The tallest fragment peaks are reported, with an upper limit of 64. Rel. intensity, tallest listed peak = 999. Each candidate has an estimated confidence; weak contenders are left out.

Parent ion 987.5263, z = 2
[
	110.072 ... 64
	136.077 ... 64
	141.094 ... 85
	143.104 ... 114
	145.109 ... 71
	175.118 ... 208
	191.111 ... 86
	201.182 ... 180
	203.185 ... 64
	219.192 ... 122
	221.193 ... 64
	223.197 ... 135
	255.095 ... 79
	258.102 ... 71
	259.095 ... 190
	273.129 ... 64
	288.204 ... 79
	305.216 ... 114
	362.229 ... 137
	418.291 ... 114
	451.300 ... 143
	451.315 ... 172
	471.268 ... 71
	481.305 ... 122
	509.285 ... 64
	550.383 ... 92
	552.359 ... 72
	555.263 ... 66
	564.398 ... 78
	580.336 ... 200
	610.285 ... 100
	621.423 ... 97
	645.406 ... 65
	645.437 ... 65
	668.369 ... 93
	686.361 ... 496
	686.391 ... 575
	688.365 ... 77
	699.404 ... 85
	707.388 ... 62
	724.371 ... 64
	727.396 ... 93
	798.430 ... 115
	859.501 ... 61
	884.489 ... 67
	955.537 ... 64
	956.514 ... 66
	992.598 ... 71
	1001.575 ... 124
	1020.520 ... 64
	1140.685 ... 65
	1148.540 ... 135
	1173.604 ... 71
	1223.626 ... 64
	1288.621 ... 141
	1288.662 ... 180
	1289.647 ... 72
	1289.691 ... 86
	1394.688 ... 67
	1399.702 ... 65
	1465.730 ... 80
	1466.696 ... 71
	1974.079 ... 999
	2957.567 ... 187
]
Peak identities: y1 +R 175.118 | y6 686.391 | y10 1148.540 | y12 +FV 1394.688 | y13 +A 1465.730 | b1 +[+304.2054]-G 362.229 | b3 +FA 580.336 | b4 +F 727.396 | b6 +VE 955.537 | b8 +FA 1173.604 | b9 +D 1288.662 | y6-H2O 668.369 | y13-H2O^2+ 724.371 | a2 481.305 | a4 699.404
Potential peptides:
1. [+304.2054]-GFAFVEFADPSVLDR: firm
Formula: C85[13C]7H136N21[15N]O26 | Mass error: +9.1 ppm | Share of listed intensity explained: 27% | Backbone bonds with an ion: 9 of 14

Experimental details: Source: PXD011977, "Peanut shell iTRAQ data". The sample originates from Arachis hypogaea. Sample conditions: run type: fraction series; material: shell; extract: high-pH reversed-phase peptide fraction; itraq channels: mixed treatment conditions. Protein cleavage by trypsin. Mass spectrometer used: TripleTOF 5600.